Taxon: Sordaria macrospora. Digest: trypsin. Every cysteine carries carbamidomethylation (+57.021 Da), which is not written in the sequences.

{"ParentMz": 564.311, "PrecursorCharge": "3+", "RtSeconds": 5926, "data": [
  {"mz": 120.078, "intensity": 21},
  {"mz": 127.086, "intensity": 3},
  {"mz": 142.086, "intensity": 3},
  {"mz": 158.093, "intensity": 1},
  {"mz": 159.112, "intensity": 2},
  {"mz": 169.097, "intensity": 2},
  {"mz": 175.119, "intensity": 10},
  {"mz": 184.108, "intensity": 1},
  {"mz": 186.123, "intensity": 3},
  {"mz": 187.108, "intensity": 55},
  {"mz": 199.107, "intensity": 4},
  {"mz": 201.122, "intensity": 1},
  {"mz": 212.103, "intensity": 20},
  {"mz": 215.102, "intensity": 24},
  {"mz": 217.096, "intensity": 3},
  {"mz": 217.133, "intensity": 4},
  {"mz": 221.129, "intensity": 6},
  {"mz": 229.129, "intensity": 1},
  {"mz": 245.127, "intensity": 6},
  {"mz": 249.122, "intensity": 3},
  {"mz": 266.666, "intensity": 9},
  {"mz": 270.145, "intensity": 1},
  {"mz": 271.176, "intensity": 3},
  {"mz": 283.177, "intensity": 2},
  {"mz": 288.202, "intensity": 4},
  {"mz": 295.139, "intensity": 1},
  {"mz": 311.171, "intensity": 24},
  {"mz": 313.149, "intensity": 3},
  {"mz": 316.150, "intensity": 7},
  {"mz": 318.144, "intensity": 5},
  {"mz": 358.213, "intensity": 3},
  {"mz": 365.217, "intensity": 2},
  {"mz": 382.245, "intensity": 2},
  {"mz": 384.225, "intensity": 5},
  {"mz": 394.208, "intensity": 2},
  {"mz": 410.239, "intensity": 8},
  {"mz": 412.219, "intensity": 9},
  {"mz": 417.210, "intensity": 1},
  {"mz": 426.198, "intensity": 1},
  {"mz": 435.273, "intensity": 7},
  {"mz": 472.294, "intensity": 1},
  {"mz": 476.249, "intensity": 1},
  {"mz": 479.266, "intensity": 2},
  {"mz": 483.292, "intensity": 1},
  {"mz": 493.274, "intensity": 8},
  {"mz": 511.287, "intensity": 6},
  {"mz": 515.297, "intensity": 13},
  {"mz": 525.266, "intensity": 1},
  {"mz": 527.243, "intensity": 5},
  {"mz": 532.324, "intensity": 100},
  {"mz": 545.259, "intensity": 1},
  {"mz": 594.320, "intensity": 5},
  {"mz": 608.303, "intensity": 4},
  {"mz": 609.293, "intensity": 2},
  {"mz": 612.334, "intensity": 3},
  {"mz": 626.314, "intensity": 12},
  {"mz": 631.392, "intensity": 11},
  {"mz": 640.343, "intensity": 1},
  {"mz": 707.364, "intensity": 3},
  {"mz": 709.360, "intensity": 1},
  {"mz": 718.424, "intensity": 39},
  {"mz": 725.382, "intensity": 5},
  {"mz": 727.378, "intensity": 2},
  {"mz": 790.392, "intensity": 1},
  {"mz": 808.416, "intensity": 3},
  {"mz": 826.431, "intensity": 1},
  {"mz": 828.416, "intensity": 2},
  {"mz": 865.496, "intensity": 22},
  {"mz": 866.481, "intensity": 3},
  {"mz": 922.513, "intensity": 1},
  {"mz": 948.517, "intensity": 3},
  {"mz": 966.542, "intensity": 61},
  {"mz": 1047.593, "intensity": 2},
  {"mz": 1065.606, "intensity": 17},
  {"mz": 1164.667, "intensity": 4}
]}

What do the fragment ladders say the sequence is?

The neutral mass of the precursor (m/z 564.311, 3+) is 1689.911 Da.

Starting from water plus a proton (19.018), the y series reads from the C-terminus:
y1 175.119: +156.101 = R
y2 288.202: +113.083 = L/I
y3 435.273: +147.071 = F
y4 532.324: +97.051 = P
y5 631.392: +99.068 = V
y6 718.424: +87.032 = S
y7 865.496: +147.072 = F
y8 966.542: +101.046 = T
y9 1065.606: +99.064 = V
y10 1164.667: +99.061 = V
Difference between MH+ and the last y ion: 526.25 = a gap (residues unknown)

b ladder as read from the N-terminus, with a proton (1.007) as the base:
b2 215.102: +214.095 = possibly D + V (order not shown)
b3 316.150: +101.048 = T
b5 527.243: +211.093 = possibly N + P (order not shown)
b6 626.314: +99.071 = V
b7 725.382: +99.068 = V
b8 826.431: +101.049 = T

So far the sequence reads <214.095>T<211.093>VVTFSVPFLR, with masses in place of the unread parts. Read L as L or I.

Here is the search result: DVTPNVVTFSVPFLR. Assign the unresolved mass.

The gap of 214.095 is DV, calculated 214.095.
The gap of 211.093 is PN, calculated 211.096.
Peptide mass: 1689.909 Da (calculated).

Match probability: 99%
Peak assignments: 158.093 -> y1-NH3+, 175.119 -> y1+, 184.108 -> int. PN-CO, 187.108 -> a2+, 199.107 -> int. TP, 201.122 -> int. VT, 212.103 -> int. PN, 215.102 -> b2+, 217.133 -> int. PF-CO, 221.129 -> int. TF-CO, 245.127 -> int. PF, 249.122 -> int. TF, 266.666 -> y4++, 271.176 -> y2-NH3+, 288.202 -> y2+, 295.139 -> int. TPN-H2O, 311.171 -> int. PNV, 313.149 -> int. TPN, 316.150 -> b3+, 358.213 -> int. PFL, 410.239 -> int. PNVV, 412.219 -> int. VTPN, 435.273 -> y3+, 511.287 -> int. PNVVT, 515.297 -> y4-NH3+, 527.243 -> b5+, 532.324 -> y4+, 608.303 -> b6-H2O+, 609.293 -> b6-NH3+, 626.314 -> b6+, 631.392 -> y5+, 718.424 -> y6+, 725.382 -> b7+, 808.416 -> b8-H2O+, 826.431 -> b8+, 865.496 -> y7+, 966.542 -> y8+, 1047.593 -> y9-H2O+, 1065.606 -> y9+, 1164.667 -> y10+